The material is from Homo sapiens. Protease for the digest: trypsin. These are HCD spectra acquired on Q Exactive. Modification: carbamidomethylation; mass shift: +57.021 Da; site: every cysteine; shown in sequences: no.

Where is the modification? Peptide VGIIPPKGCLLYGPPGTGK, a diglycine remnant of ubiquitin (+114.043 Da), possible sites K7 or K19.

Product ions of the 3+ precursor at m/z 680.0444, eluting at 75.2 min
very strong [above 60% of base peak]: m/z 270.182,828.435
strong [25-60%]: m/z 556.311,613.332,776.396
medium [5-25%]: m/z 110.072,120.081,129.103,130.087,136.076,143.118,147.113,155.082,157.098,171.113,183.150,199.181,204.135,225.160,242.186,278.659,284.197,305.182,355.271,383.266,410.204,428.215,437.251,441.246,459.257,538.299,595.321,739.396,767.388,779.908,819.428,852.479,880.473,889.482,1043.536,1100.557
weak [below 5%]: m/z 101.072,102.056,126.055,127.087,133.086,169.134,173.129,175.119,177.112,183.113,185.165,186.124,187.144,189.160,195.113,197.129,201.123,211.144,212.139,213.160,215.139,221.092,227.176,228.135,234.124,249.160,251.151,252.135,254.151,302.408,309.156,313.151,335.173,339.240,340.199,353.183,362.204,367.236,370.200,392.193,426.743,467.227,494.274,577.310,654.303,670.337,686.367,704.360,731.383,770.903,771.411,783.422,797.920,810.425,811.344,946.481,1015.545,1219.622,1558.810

It is on K7, making the peptide VGIIPPK[+114.0429]GCLLYGPPGTGK. Ion evidence (y6 at 556.311, y7 at 613.332 and y8 at 776.396) fits K7, not K19.

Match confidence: 0.99
What each peak is: y1 147.113; y2 204.135; y3 305.182; y4 362.204; y5 459.257; y6 556.311; y6 2+ 278.659; y7 613.332; y8 776.396; y9 889.482; y12 1219.622; y13 2+ 731.383; y14 1558.810; y14 2+ 779.908; y15 2+ 828.435; b2 157.098; b3 270.182; b4 383.266; y1-NH3 130.087; y2-H2O 186.124; y5-H2O 441.246; y6-H2O 538.299; y7-H2O 595.321; y14-H2O 2+ 770.903; y15-H2O 2+ 819.428; a2 129.103; a3 242.186; a4 355.271; int GP-CO 127.087; int GI-CO 143.118; int GP 155.082; int GI 171.113; int IP-CO 183.150; int PP 195.113; int II-CO 199.181; int IP 211.144; int YG 221.092; int II 227.176; int GPP 252.135; int GII 284.197; int GPPG 309.156; int PGTG 313.151; int PK[+114.0429] 340.199; int PPGT 353.183; int PPGTG 410.204; int PPK[+114.0429] 437.251; int PPK[+114.0429]G 494.274; int PPK[+114.0429]GC 654.303; int PK[+114.0429]GCL 670.337; int PPK[+114.0429]GCL 767.388; int PK[+114.0429]GCLL 783.422; imm(Y) 136.076; y14-H2O 2+ iso1 771.411